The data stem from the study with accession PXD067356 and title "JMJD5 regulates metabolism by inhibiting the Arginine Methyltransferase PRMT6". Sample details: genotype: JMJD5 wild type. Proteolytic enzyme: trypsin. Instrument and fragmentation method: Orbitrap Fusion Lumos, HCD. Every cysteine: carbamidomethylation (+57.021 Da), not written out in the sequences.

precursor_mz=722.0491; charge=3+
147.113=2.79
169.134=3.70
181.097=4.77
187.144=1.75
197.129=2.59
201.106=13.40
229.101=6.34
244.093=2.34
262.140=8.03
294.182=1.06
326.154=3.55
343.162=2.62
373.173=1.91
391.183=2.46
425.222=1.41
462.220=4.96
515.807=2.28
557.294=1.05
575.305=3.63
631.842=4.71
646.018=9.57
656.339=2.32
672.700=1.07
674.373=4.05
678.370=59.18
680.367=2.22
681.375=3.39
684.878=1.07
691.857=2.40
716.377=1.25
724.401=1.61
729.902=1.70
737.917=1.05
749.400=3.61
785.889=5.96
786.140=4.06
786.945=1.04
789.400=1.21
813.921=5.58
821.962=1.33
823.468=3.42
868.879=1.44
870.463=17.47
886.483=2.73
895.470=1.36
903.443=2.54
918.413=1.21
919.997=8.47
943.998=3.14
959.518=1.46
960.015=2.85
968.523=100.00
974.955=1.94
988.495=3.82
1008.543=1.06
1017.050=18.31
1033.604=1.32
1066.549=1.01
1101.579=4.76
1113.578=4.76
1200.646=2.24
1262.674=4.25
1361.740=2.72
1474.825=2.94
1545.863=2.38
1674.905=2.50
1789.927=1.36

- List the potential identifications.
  {"MPPVLEERVPINDVLAEDK": 0.99}

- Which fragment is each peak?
  y1	147.11
internal PV-28	169.13
internal PV	197.13
a2	201.11
b2	229.10
y2	262.14
internal PPV	294.18
b3	326.15
internal IND	343.16
y3-18	373.17
y3	391.18
b4	425.22
y4	462.22
y10(2+)	557.29
y5	575.31
y17(3+)	646.02
y6	674.37
y18(3+)	678.37
y12(2+)	684.88
precursor-17(3+)	716.38
internal PVLEER	724.40
y13(2+)	749.40
y7	789.40
y14(2+)	813.92
y15(2+)	870.46
y8	903.44
y16(2+)	920.00
y17-18(2+)	959.52
y17-17(2+)	960.02
y17(2+)	968.52
y18-17(2+)	1008.54
y18(2+)	1017.05
y10	1113.58